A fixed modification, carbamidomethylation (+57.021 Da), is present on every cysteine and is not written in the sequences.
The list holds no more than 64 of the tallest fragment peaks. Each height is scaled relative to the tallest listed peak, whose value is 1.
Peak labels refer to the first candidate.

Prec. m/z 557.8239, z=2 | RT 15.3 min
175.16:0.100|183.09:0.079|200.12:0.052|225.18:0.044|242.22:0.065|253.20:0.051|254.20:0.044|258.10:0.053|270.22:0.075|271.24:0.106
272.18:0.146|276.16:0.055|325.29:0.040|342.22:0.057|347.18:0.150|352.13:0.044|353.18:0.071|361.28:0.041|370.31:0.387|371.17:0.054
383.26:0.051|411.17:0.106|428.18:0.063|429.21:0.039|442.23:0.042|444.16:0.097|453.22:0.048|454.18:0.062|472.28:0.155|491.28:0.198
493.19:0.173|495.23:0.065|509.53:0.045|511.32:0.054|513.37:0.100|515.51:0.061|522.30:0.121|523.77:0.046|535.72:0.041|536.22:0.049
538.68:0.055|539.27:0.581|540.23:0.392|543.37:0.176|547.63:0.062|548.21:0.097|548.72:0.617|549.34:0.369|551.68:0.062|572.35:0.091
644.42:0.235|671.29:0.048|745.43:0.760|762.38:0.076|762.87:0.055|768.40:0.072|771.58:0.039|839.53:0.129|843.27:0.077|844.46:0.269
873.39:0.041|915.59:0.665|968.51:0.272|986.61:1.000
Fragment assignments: 183.09 is b2-NH3, 200.12 is b2, 253.20 is b3-H2O, 258.10 is y2-H2O, 271.24 is b3, 272.18 is y5^2+, 276.16 is y2, 342.22 is a4, 347.18 is y3, 353.18 is b4-NH3, 370.31 is b4, 371.17 is b4 iso1, 543.37 is y5, 548.72 is prec-H2O^2+, 572.35 is b6, 644.42 is y6, 745.43 is y7, 768.40 is b8, 839.53 is b9, 844.46 is y8, 915.59 is y9, 968.51 is b10, 986.61 is y10
Match: KAAVTTPVAEK - 99%
Formula: C49H87N13O16
Calculated monoisotopic mass: 1113.6394 Da
Precursor mass error: -5.5 ppm
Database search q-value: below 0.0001
Protein's organism: Prymnesium parvum
Residues whose order the peaks leave open: P7-V8

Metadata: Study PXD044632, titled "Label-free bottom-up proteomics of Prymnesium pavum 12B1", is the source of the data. Organism of origin: Prymnesium parvum. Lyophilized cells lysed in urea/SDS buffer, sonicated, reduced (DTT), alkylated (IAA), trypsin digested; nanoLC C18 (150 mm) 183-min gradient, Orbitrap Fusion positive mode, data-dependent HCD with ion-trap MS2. Sample conditions: strain: 12B1; material: lyophilized cell pellet; extract: tryptic peptides (urea/SDS lysate). Digest: trypsin. These are CID spectra acquired on Orbitrap Fusion. Fragments were measured at unit resolution, so match them within 0.5 m/z.